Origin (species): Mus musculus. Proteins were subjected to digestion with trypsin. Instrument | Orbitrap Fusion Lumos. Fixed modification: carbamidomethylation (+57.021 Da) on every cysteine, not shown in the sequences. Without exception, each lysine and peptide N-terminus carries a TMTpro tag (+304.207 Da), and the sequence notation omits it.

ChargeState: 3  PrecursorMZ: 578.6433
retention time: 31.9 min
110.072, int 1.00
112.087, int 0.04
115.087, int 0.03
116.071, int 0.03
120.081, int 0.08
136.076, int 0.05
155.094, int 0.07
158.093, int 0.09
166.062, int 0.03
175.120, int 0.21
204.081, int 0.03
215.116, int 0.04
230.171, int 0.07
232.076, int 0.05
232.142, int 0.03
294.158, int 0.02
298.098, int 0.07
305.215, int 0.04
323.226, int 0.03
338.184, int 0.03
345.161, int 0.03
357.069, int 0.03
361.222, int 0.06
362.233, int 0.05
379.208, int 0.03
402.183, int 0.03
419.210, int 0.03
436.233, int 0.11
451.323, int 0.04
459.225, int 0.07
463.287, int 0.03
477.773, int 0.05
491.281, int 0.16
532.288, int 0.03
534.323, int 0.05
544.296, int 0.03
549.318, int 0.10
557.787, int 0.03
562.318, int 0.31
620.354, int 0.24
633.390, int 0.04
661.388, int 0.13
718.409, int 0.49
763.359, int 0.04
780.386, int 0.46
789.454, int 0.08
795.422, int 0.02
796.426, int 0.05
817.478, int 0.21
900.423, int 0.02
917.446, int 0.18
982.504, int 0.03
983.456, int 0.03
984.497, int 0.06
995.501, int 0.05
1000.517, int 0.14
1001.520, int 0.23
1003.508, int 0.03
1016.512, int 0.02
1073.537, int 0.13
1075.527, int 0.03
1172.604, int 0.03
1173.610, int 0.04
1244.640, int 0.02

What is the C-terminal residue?
R (arginine).

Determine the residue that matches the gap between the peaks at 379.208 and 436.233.
Here the gap is 57.025, a match for glycine (G) with its residue mass of 57.021.

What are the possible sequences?
- GEAVGVHCALGFGR - 0.99

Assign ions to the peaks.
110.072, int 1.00 H immonium
112.087, int 0.04 R-NH3 immonium
115.087, int 0.03 ?
116.071, int 0.03 ?
120.081, int 0.08 F immonium
136.076, int 0.05 ?
155.094, int 0.07 ?
158.093, int 0.09 y1-NH3
166.062, int 0.03 ?
175.120, int 0.21 y1
204.081, int 0.03 internal-CA-CO
215.116, int 0.04 y2-NH3
230.171, int 0.07 ?
232.076, int 0.05 internal-CA
232.142, int 0.03 y2
294.158, int 0.02 internal-GVH
298.098, int 0.07 internal-HC
305.215, int 0.04 cleaved tag
323.226, int 0.03 ?
338.184, int 0.03 ?
345.161, int 0.03 internal-CAL
357.069, int 0.03 ?
361.222, int 0.06 ?
362.233, int 0.05 ?
379.208, int 0.03 y3
402.183, int 0.03 internal-CALG
419.210, int 0.03 y4-NH3
436.233, int 0.11 y4
451.323, int 0.04 ?
459.225, int 0.07 y8^2
463.287, int 0.03 a2
477.773, int 0.05 b7^2
491.281, int 0.16 b2
532.288, int 0.03 y5-NH3
534.323, int 0.05 a3
544.296, int 0.03 ?
549.318, int 0.10 y5
557.787, int 0.03 b8^2
562.318, int 0.31 b3
620.354, int 0.24 y6
633.390, int 0.04 a4
661.388, int 0.13 b4
718.409, int 0.49 b5
763.359, int 0.04 y7-NH3
780.386, int 0.46 y7
789.454, int 0.08 ?
795.422, int 0.02 ?
796.426, int 0.05 ?
817.478, int 0.21 b6
900.423, int 0.02 y8-NH3
917.446, int 0.18 y8
982.504, int 0.03 ?
983.456, int 0.03 ?
984.497, int 0.06 ?
995.501, int 0.05 ?
1000.517, int 0.14 ?
1001.520, int 0.23 ?
1003.508, int 0.03 ?
1016.512, int 0.02 y9
1073.537, int 0.13 y10
1075.527, int 0.03 ?
1172.604, int 0.03 y11
1173.610, int 0.04 y11 isotope
1244.640, int 0.02 ?

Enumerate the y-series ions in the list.
y1, y2, y3, y4, y5, y6, y7, y8, y9, y10 and y11.